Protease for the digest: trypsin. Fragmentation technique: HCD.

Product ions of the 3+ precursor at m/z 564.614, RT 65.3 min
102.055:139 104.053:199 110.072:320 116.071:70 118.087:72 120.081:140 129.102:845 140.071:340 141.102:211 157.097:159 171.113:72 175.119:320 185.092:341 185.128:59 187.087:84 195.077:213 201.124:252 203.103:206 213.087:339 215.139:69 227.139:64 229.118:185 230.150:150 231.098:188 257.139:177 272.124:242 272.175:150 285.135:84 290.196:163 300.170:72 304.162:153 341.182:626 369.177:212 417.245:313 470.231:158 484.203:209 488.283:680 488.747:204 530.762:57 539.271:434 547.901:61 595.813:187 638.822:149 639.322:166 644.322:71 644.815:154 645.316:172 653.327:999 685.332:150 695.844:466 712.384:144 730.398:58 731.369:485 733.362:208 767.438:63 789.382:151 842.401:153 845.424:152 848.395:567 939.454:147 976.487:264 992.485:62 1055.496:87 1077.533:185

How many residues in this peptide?
Its length is 15 residues.

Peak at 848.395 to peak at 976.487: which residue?
A gap of 128.092 fits lysine (K), residue mass 128.095.

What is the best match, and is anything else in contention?
ETGVDLTKDNMALQ[Deamidated]R
Confidence: 0.99

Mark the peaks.
102.055 (a1); 104.053 (imm M); 129.102 (int. GV-CO); 157.097 (int. GV); 175.119 (y1); 185.128 (int. AL); 201.124 (int. DL-CO); 203.103 (a2); 213.087 (b2-H2O); 215.139 (int. LT); 229.118 (int. DL); 230.150 (int. TK); 231.098 (b2); 272.124 (int. GVD); 304.162 (y2); 369.177 (b4-H2O); 417.245 (y3); 484.203 (b5-H2O); 488.283 (y4); 488.747 (y8^2); 530.762 (y9-NH3^2); 539.271 (y9^2); 595.813 (y10^2); 644.322 (y11-H2O^2); 644.815 (y11-NH3^2); 645.316 (y11-NH3^2 M+1); 653.327 (y11^2); 731.369 (y13^2); 733.362 (y6); 848.395 (y7); 976.487 (y8); 1055.496 (b10-H2O); 1077.533 (y9)

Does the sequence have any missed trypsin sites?
Cleavage did not occur after K8; the total is 1.

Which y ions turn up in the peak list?
y1, y2, y3, y4, y6, y7, y8, y9, y10, y11 and y13.

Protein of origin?
Stress-70 protein, mitochondrial (HSPA9, P38646), residues 293 to 307.

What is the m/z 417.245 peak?
Ion: y3. m/z: 417.245. Corresponds to the last 3 residues (LQR), charge 1+.